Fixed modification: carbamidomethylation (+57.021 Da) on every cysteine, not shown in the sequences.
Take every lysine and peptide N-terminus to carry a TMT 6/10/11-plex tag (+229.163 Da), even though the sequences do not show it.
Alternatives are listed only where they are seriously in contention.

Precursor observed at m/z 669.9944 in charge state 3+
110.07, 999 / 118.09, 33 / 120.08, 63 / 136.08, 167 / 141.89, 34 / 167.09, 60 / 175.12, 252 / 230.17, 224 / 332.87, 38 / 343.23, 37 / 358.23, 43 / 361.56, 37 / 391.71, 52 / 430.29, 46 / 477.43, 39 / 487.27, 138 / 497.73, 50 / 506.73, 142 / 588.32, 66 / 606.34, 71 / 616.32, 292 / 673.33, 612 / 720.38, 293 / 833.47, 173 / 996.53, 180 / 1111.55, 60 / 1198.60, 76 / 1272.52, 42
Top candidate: QEEGHSDYINGNFIR
Probability correct: 99%
Formula: C84[13C]4H131N24[15N]O29
Mass error: -1.8 ppm
Explained intensity: 90%
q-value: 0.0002
From protein: Tyrosine-protein phosphatase non-receptor type 18 (PTPN18, Q99952)
Species: Homo sapiens
Measured neutral mass: 2006.961 Da
Order not shown by the fragments: G11-I14
Identified fragments: immonium H 110.07; immonium F 120.08; immonium Y 136.08; y1 175.12; intact tag 230.17; b1 358.23; b2 487.27; b7-18(2+) 497.73; b7(2+) 506.73; a3 588.32; y5 606.34; b3 616.32; b4 673.33; y6 720.38; y7 833.47; y8 996.53; y9 1111.55; y10 1198.60

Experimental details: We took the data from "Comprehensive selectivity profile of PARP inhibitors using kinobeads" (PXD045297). The analysed material came from Homo sapiens. Sample details: material: lysate mix of HEK293, K-562, HepG2 cells and placenta; method: kinobeads pull-down, TMT labelled. Digestion was done with trypsin.